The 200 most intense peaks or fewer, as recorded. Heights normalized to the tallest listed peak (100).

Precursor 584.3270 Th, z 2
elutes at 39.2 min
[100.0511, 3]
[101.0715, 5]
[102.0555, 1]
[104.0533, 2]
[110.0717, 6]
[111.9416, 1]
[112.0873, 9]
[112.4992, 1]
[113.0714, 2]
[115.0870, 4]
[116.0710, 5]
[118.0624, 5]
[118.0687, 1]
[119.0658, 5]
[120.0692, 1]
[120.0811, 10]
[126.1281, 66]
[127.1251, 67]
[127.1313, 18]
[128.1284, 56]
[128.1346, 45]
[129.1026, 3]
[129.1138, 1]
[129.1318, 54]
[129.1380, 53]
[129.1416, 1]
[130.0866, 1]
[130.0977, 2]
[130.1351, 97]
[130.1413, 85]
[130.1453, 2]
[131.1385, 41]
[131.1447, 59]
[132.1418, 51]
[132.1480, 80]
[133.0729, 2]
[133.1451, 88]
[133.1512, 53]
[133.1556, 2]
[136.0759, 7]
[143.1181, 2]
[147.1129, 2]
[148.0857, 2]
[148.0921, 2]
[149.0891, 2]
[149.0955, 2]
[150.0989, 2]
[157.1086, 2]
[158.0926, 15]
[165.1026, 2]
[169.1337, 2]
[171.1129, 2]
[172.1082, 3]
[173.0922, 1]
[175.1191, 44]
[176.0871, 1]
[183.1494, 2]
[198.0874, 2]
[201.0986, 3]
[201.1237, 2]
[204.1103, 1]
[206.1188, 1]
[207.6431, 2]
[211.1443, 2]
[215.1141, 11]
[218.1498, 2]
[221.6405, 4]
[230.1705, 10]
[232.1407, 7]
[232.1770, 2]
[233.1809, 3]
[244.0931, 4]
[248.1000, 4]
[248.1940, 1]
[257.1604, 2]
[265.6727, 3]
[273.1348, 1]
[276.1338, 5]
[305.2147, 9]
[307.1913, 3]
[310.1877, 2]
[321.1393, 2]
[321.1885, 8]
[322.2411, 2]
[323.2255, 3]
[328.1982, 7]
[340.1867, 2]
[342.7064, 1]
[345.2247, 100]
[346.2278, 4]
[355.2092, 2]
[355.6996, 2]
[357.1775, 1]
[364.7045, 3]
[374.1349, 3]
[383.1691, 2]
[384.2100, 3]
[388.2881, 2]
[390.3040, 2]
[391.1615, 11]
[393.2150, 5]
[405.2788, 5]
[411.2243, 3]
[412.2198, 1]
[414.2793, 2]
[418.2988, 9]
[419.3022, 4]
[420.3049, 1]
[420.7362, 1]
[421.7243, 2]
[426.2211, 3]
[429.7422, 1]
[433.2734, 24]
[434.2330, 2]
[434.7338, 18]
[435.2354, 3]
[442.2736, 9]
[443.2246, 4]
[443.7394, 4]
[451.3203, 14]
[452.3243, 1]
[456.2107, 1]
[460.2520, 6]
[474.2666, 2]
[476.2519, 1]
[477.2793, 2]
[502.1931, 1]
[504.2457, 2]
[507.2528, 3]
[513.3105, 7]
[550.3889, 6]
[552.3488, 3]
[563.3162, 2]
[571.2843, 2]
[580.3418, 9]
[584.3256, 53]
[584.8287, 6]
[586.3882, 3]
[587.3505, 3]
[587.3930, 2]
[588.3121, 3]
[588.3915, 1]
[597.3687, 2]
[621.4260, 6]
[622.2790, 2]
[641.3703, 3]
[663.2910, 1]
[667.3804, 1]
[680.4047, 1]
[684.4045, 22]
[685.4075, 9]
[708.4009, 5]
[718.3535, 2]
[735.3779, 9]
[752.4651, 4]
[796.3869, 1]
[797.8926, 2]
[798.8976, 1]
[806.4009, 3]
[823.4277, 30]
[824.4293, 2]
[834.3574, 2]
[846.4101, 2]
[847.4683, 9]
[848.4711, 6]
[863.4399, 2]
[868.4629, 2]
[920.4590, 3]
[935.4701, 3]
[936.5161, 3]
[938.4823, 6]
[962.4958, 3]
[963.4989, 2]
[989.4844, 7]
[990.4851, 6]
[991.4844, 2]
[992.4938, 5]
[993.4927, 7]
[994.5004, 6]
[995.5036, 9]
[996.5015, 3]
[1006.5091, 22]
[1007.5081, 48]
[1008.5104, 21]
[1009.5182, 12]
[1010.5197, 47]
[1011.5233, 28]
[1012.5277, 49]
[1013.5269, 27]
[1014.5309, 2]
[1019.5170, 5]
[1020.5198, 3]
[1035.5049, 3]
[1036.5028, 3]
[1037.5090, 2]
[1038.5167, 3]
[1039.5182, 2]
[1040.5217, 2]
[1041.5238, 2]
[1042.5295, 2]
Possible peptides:
- (tmtpro)-QFQDLGR, probability 99%
Modifications: a TMTpro tag on the N-terminus; Elemental formula: C45[13C]7H83N13[15N]2O15; Mass error: +2.2 ppm; Share of listed intensity explained: 65%; Protein's organism: Homo sapiens; Observed mass: 1166.639 Da
Ions assigned: y1 (175.1191) | y2 (232.1407) | y3 (345.2247) | y4 (460.2520) | y5 (588.3121) | y6 (735.3779) | b1 (433.2734) | b2 (580.3418) | b3 (708.4009) | b4 (823.4277) | b5 (936.5161) | y1-H2O (157.1086) | y1-NH3 (158.0926) | y2-NH3 (215.1141) | y3-NH3 (328.1982) | y4-NH3 (443.2246) | y5-NH3 (571.2843) | y6-NH3 (718.3535) | b2-NH3 (563.3162) | b4-NH3 (806.4009) | a1 (405.2788) | a2 (552.3488) | a3 (680.4047) | precursor²⁺ (584.3256) | int(QDL) (357.1775) | int(FQD) (391.1615) | int(FQDL) (504.2457) | immonium Q (101.0715) | immonium R-NH3 (112.0873) | immonium F (120.0811) | immonium R (129.1138) | tag ion (305.2147) | reporter ion (126.1281) | reporter ion (127.1251) | reporter ion (127.1313) | reporter ion (128.1284) | reporter ion (128.1346) | reporter ion (129.1318) | reporter ion (129.1380) | reporter ion (129.1416) | reporter ion (130.1351) | reporter ion (130.1413) | reporter ion (130.1453) | reporter ion (131.1385) | reporter ion (131.1447) | reporter ion (132.1418) | reporter ion (132.1480) | reporter ion (133.1451) | reporter ion (133.1512) | reporter ion (133.1556) | y3 isotope (346.2278) | precursor²⁺ isotope (584.8287) | b4 isotope (824.4293)

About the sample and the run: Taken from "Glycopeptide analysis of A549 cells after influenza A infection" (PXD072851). Sample conditions: organism: Homo sapiens; influenza A virus; strain: A549; material: cells; fraction: F14. The digest was prepared with trypsin. Fragmentation was done with HCD.